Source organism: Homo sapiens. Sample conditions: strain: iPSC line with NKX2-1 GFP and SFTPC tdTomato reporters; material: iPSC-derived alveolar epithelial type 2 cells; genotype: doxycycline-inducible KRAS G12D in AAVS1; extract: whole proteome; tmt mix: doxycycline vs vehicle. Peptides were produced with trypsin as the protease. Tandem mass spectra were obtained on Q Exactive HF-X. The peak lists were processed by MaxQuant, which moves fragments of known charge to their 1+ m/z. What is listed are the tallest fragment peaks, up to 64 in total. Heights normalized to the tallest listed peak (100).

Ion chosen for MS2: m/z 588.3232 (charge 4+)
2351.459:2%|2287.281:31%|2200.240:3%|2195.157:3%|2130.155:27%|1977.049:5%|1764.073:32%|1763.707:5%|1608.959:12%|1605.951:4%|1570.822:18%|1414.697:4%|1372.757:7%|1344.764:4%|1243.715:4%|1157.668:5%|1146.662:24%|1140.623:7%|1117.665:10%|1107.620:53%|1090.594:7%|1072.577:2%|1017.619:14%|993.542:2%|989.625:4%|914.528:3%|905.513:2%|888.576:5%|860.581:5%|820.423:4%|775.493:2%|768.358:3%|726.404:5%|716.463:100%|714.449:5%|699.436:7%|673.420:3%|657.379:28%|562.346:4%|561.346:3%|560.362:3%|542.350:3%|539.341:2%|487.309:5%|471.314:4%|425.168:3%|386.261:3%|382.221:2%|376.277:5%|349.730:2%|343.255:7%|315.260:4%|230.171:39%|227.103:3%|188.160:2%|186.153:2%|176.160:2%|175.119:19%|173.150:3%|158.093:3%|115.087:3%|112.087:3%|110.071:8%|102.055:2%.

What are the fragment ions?
102.055 [imm E] | 112.087 [imm R-NH3] | 158.093 [y1-NH3+] | 175.119 [y1+] | 230.171 [whole tag] | 349.730 [y4-H2O++] | 542.350 [internal-PK(tmt)S] | 657.379 [internal-DPK(tmt)S] | 699.436 [y4-NH3+] | 716.463 [y4+] | 775.493 [b3+] | 860.581 [a4+] | 888.576 [b4+] | 914.528 [y6-CH4SO+] | 989.625 [a5+] | 1017.619 [b5+] | 1140.623 [y8-CH4SO+] | 1146.662 [b6+] | 1243.715 [b7+] | 1344.764 [a8+] | 1372.757 [b8+] | 1570.822 [b10-CH4SO+]

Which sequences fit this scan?
(tmt)-MK(tmt)GLEEPEM(ox)DPK(tmt)SR [99%]